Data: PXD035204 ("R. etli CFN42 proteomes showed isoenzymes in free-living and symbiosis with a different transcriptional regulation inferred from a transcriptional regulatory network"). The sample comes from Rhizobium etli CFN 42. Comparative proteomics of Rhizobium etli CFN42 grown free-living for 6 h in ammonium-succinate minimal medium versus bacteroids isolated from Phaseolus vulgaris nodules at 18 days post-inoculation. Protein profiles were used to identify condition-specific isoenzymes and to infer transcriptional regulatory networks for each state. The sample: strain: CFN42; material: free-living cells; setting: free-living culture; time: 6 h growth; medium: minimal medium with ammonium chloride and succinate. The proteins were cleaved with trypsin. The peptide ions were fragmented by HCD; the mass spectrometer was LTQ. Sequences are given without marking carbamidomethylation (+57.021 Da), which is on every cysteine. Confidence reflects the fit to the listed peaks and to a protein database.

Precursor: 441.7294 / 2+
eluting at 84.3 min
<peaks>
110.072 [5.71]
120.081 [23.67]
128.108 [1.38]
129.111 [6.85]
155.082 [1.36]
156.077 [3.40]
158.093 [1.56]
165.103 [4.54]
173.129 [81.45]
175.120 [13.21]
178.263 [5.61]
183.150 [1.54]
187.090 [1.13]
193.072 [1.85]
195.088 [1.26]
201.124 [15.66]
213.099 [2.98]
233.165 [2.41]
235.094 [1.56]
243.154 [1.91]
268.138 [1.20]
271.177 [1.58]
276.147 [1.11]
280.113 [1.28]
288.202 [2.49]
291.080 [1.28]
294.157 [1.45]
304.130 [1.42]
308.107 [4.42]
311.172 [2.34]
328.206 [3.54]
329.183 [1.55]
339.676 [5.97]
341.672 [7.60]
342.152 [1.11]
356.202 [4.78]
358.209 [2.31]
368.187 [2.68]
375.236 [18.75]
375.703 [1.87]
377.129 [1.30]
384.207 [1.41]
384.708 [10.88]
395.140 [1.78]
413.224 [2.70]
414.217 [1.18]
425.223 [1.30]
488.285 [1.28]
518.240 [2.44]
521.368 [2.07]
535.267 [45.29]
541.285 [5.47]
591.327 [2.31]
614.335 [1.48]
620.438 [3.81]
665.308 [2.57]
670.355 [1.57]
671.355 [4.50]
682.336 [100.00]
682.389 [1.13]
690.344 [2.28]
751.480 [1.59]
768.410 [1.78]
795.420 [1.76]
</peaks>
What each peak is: y1 (175.12) | y2 (288.20) | y3 (375.24) | y4 (535.27) | y4^2 (268.14) | y5 (682.34) | y5^2 (341.67) | y6 (795.42) | b2 (201.12) | y1-NH3 (158.09) | y2-NH3 (271.18) | y3-NH3 (358.21) | y4-NH3 (518.24) | y5-NH3 (665.31) | a2 (173.13) | internal FC-CO (280.11) | internal FC (308.11) | internal FCS-H2O (377.13) | internal FCS (395.14) | F immonium (120.08)
What it could be:
1) SLFCSIR | 99%
Molecular formula: C38H63N11O11S
Monoisotopic mass: 881.4429 Da
Explained intensity: 73%
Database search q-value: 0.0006
From protein: Hemerythrin-like domain-containing protein (RHE_PF00513, Q2JYD4)
Residues: 151-157
Protein's organism: Rhizobium etli
Neutral mass: 881.444 Da
Residues whose order the peaks leave open: none